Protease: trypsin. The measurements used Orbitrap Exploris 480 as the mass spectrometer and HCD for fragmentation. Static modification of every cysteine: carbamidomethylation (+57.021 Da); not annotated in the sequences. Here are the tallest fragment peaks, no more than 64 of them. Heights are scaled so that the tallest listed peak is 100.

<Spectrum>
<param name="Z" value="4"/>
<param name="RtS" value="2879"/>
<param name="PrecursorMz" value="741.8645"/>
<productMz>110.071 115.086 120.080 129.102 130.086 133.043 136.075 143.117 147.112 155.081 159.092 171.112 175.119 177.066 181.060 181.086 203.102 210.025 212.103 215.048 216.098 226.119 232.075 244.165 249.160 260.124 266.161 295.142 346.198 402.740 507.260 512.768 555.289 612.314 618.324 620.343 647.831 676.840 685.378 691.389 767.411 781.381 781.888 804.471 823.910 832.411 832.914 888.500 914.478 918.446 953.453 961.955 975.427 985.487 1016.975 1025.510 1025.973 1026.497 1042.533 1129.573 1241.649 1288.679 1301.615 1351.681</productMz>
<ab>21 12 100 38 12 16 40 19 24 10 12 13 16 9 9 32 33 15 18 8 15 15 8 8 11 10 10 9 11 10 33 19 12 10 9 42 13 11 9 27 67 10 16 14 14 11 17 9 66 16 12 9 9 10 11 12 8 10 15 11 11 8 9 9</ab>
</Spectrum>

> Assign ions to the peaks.
- y1, 147.112
- y4, 507.260
- y5, 620.343
- y6, 767.411
- y7, 914.478
- y8, 1042.533
- y9, 1129.573
- y11, 1301.615
- b2, 266.161
- b7, 691.389
- b7^2+, 346.198
- b8, 804.471
- b8^2+, 402.740
- b11^2+, 555.289
- b12^2+, 612.314
- b13^2+, 647.831
- b14, 1351.681
- b16^2+, 781.888
- b17^2+, 832.411
- b19^2+, 918.446
- b20^2+, 961.955
- b21^2+, 1025.973
- y1-H2O, 129.102
- y1-NH3, 130.086
- y8-NH3, 1025.510
- y8-H2O^2+, 512.768
- b21-H2O^2+, 1016.975
- int. GI-CO, 143.117
- int. GP, 155.081
- int. GI, 171.112
- int. PN, 212.103
- int. NT, 216.098
- int. AGP, 226.119
- int. FF, 295.142
- imm(H), 110.071
- imm(F), 120.080
- imm(C(cam)), 133.043
- b17^2+ iso1, 832.914

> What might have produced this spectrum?
1. KHTGPGILSM[Oxidation]ANAGPNTN[Deamidated]GSQFFICTVK, 95%